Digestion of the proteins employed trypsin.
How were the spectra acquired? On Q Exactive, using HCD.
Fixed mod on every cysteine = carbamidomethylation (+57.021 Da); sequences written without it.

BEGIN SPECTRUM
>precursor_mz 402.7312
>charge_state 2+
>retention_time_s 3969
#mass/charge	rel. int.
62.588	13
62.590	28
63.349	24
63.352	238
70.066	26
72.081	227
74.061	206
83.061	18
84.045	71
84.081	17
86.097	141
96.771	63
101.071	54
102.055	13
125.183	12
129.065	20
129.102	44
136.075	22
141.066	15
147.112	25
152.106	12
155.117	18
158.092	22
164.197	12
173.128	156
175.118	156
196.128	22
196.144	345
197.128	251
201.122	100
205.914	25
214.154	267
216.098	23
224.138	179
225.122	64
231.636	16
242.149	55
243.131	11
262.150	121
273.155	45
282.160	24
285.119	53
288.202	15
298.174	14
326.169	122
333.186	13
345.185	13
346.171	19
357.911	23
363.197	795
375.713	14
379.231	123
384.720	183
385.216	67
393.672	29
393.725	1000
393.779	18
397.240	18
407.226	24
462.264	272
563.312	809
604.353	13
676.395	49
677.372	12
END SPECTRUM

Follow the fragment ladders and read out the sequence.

With m/z 402.7312 and charge 2+, the precursor has a neutral mass of 803.448 Da.

y ions, from the C-terminus, starting at water plus a proton (19.018):
y1 175.118: +156.100 = R
y2 262.150: +87.032 = S
y3 363.197: +101.047 = T
y4 462.264: +99.067 = V
y5 563.312: +101.048 = T
y6 676.395: +113.083 = L/I
From the last y ion up to MH+: 128.06 = Q

QLTVTSR matches; calculated mass 803.450 Da. Note that the steps do not separate L from I.

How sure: confident
Fragment annotation: [(175.12, "y(1)"), (262.15, "y(2)"), (363.20, "y(3)"), (462.26, "y(4)"), (231.64, "y(4)^2"), (563.31, "y(5)"), (282.16, "y(5)^2"), (676.40, "y(6)"), (242.15, "b(2)"), (158.09, "y(1)-NH3"), (345.19, "y(3)-H2O"), (346.17, "y(3)-NH3"), (273.16, "y(5)-H2O^2"), (224.14, "b(2)-H2O"), (225.12, "b(2)-NH3"), (326.17, "b(3)-NH3"), (101.07, "a(1)"), (214.15, "a(2)"), (393.73, "precursor-H2O^2"), (173.13, "int. TV-CO"), (201.12, "int. TV"), (72.08, "V immonium"), (74.06, "T immonium"), (84.05, "Q-NH3 immonium"), (86.10, "L/I immonium")]